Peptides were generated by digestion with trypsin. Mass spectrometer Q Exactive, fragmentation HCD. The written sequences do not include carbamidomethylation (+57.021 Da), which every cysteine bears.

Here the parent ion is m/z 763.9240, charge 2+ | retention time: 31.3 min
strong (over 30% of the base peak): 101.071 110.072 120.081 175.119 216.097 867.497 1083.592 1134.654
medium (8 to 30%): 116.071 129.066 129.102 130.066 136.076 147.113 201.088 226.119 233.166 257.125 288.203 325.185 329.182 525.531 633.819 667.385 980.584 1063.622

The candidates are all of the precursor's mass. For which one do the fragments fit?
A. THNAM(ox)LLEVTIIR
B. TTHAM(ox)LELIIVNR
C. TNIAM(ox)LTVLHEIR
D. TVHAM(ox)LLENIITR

C, i.e. TNIAM(ox)LTVLHEIR.

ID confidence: 99%
Fragment assignments: 175.119 -> y1 | 288.203 -> y2 | 667.385 -> y5 | 867.497 -> y7 | 980.584 -> y8 | 216.097 -> b2 | 329.182 -> b3 | 1063.622 -> y9-CH4SO | 1134.654 -> y10-CH4SO | 110.072 -> imm(H)